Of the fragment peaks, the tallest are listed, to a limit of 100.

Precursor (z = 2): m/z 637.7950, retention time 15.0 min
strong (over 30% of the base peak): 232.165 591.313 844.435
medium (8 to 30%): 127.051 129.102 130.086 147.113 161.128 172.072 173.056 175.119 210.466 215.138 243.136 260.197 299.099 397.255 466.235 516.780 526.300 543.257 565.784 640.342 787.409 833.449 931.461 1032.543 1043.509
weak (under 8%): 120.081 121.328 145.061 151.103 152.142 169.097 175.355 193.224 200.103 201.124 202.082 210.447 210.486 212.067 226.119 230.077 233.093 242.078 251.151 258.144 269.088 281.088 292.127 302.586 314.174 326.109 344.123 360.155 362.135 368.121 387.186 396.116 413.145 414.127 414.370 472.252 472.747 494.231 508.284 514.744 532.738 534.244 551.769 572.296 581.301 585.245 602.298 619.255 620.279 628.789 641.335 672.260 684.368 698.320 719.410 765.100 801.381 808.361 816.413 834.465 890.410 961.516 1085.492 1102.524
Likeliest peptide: GDGNSGFNEHLK - 99%
Modified residues: none | Formula: C53H79N17O20 | Calculated mass: 1273.5687 Da | Matched intensity: 35% | Backbone bonds with an ion: 10 of 11 | From protein: TP53-binding protein 1 (TP53BP1, Q12888) | Measured neutral mass: 1273.575 Da
Peak assignments:
120.081: F immonium
129.102: y1-H2O
130.086: y1-NH3
145.061: a2
147.113: y1
173.056: b2
202.082: a3
212.067: b3-H2O
230.077: b3
260.197: y2
292.127: internal SGF
326.109: b4-H2O
344.123: b4
397.255: y3
413.145: b5-H2O
414.127: b5-NH3
466.235: y8^2
508.284: y4-H2O
514.744: y9-NH3^2
526.300: y4
543.257: y10-NH3^2
551.769: y10^2
628.789: p-H2O^2
640.342: y5
787.409: y6
844.435: y7
931.461: y8
1085.492: y10-NH3
1102.524: y10

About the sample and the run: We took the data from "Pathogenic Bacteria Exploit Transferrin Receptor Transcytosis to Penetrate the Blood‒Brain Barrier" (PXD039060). The sample was sourced from Homo sapiens. Sample details: strain: HBMEC (human brain microvascular endothelial cells). The protease here was trypsin. MS2 spectra: HCD, acquired on Q Exactive HF.